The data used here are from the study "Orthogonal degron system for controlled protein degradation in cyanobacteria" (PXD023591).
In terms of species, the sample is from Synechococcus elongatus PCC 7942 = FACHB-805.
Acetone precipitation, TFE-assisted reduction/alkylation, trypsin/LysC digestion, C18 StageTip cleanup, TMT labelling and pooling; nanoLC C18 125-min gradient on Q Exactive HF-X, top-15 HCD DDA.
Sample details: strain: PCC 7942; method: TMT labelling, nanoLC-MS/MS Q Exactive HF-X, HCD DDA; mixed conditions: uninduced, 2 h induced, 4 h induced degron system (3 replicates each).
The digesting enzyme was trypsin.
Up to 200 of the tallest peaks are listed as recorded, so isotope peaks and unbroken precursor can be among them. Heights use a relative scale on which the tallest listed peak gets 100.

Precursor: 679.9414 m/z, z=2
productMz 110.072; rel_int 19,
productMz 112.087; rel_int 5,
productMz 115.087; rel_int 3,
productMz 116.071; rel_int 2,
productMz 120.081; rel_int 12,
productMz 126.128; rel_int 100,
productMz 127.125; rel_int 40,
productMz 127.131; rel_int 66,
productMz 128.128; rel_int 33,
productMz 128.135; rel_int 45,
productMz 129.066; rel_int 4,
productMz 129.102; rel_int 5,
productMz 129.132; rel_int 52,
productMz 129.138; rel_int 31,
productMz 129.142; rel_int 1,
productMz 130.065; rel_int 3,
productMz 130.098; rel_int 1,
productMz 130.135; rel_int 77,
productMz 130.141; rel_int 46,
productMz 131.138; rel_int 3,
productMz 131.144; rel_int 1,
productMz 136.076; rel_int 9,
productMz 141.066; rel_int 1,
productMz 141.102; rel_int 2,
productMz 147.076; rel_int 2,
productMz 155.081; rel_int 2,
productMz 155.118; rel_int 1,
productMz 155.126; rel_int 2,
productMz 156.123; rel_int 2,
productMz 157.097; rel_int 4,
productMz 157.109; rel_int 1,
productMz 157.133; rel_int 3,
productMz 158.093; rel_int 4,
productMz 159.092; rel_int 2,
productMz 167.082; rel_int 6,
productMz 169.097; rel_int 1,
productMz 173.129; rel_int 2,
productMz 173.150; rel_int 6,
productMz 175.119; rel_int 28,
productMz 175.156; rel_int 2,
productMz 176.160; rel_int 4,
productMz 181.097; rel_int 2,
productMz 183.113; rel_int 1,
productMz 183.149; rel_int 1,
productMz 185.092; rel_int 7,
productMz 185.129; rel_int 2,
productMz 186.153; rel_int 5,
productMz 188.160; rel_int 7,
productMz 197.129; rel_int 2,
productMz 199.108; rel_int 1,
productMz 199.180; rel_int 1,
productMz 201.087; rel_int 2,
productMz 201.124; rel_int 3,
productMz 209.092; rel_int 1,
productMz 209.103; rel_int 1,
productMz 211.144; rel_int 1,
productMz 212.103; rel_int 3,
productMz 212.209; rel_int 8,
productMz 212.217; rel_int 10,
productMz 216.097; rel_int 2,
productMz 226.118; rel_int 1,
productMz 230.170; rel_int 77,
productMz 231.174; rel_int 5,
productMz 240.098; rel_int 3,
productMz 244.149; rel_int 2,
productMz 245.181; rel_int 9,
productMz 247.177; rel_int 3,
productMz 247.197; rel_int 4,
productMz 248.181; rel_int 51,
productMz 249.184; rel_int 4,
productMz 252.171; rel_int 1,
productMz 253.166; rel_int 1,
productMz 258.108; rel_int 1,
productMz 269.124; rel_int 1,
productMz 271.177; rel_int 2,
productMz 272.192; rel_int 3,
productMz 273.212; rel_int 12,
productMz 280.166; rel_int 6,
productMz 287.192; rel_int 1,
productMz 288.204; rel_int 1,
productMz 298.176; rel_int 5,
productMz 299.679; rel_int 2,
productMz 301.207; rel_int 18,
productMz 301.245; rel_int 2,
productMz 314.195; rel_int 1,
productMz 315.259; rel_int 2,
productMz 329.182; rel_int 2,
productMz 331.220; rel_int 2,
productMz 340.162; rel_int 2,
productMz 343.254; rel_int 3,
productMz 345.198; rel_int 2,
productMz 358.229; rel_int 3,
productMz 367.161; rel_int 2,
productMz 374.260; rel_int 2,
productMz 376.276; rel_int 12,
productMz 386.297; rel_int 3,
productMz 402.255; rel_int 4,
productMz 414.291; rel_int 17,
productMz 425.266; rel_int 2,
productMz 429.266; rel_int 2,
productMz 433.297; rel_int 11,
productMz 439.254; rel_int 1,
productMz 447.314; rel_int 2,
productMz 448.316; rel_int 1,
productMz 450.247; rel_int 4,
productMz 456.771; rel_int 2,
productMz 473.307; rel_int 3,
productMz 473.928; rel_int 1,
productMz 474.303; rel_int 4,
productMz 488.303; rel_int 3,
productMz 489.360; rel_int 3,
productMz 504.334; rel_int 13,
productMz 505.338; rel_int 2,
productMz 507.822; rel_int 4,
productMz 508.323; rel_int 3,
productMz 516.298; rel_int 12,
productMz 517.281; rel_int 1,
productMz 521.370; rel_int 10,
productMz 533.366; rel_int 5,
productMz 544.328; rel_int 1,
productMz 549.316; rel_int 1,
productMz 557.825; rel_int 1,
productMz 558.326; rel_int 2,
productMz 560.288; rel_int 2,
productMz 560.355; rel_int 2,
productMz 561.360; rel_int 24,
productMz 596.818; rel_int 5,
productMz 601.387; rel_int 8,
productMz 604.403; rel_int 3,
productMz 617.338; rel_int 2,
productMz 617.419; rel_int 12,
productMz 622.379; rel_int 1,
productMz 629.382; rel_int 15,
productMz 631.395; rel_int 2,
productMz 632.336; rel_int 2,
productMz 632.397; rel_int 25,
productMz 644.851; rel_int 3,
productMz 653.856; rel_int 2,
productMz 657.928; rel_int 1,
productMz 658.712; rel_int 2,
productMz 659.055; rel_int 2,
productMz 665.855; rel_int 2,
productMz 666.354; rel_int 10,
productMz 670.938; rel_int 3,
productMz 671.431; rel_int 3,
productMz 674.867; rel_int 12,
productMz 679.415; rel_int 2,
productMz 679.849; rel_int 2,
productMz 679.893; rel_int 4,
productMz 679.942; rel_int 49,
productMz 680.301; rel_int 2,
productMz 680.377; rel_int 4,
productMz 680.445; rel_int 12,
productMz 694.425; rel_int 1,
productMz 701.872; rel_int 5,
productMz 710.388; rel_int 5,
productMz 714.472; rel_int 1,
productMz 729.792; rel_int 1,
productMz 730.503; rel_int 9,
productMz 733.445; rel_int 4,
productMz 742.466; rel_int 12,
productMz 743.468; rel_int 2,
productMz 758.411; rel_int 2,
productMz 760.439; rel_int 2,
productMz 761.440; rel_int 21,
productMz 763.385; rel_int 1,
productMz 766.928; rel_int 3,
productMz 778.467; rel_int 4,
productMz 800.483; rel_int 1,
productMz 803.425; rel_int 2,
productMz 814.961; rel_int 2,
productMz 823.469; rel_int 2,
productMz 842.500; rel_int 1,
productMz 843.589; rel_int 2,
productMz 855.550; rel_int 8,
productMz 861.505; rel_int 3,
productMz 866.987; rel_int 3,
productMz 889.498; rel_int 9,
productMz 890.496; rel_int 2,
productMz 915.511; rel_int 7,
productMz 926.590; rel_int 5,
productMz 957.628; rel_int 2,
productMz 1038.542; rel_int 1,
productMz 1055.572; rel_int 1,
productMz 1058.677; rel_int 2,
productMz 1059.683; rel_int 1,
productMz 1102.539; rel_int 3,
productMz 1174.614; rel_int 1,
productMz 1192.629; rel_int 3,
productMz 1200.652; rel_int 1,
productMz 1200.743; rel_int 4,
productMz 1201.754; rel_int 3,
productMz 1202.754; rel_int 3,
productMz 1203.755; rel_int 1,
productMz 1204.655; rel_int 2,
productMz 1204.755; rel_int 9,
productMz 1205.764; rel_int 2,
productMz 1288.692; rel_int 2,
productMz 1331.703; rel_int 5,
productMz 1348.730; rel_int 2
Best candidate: [TMT6plex]-ATNILLAGK[TMT6plex]
Conf.: 99%
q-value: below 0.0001
Labelled peaks:
- 126.128: reporter ion
- 127.125: reporter ion
- 127.131: reporter ion
- 128.128: reporter ion
- 128.135: reporter ion
- 129.132: reporter ion
- 129.138: reporter ion
- 129.142: reporter ion
- 130.135: reporter ion
- 130.141: reporter ion
- 131.138: reporter ion
- 131.144: reporter ion
- 230.170: tag ion
- 231.174: tag ion isotope
- 273.212: a1
- 301.207: b1
- 329.182: internal-TNI
- 374.260: a2
- 376.276: y1
- 402.255: b2
- 433.297: y2
- 488.303: a3
- 504.334: y3
- 505.338: y3 isotope
- 516.298: b3
- 601.387: a4
- 617.419: y4
- 629.382: b4
- 670.938: p-H2O^2
- 671.431: p-NH3^2
- 679.942: p^2
- 680.445: p^2 isotope
- 714.472: a5
- 730.503: y5
- 742.466: b5
- 743.468: b5 isotope
- 843.589: y6
- 855.550: b6
- 926.590: b7
- 957.628: y7
- 1058.677: y8
- 1059.683: y8 isotope